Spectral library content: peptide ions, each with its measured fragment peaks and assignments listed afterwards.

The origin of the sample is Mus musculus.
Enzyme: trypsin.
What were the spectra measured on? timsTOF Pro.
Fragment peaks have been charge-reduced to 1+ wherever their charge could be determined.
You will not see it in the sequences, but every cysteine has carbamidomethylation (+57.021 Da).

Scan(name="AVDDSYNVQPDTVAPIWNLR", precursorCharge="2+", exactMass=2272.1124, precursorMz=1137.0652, peaks={2273.121: (100, "p"), 992.432: (36, "b9"), 864.373: (35, "b8"), 1281.694: (34, "y11"), 798.461: (32, "y6"), 869.498: (25, "y7"), 2256.103: 15, 765.301: (14, "b7"), 1409.751: (12, "y12"), 975.409: (9, "b9-17"), 847.354: 8, 588.322: (7, "y4"), 651.260: (5, "b6"), 748.280: (5, "b7-17"), 694.266: 4, 1404.625: (4, "b13"), 881.401: 3, 968.571: (3, "y8"), 846.360: (3, "b8-18"), 633.252: (3, "b6-18"), 402.242: (3, "y3"), 836.372: (3, "a8"), 488.195: (3, "b5"), 1475.669: (2, "b14"), 893.367: 2, 1069.617: (2, "y9"), 2103.013: (2, "y18"), 964.442: (2, "a9"), 623.265: (2, "a6"), 1493.588: 2, 974.416: (2, "b9-18"), 829.335: 2, 628.334: 1, 957.391: 1, 720.286: 1, 401.163: (1, "b4"), 737.308: (1, "a7"), 464.211: (1, "int(SYNV)"), 1509.828: 1, 1642.641: 1})
Match probability: 99%

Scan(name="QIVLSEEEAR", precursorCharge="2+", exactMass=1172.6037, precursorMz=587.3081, peaks={932.468: (100, "y8"), 720.314: (68, "y6"), 833.406: (50, "y7"), 504.239: (16, "y4"), 578.305: (11, "p-18^2"), 835.402: 8, 1045.550: (6, "y9"), 633.278: (6, "y5"), 684.296: 6, 375.193: (6, "y3"), 581.213: 5, 834.393: 5, 282.179: 5, 417.196: (5, "y7^2"), 1055.528: 4, 615.268: (4, "y5-18"), 487.212: (4, "y4-17"), 703.300: (4, "y6-17"), 346.124: (3, "int(SEE)"), 323.206: (3, "b3-18"), 459.171: (3, "int(EEEA)"), 399.150: 3, 669.341: 3, 324.197: (3, "b3-17"), 437.294: 3, 330.174: 3, 216.161: 3, 525.315: 3, 616.254: (3, "y5-17"), 929.446: 3, 1047.565: 3, 341.217: (3, "b3"), 446.202: 3, 834.461: 2, 631.284: 2, 1046.582: 2, 411.228: 2, 791.383: 2, 530.276: 2, 910.464: (2, "b8-18")})
Match probability: 99%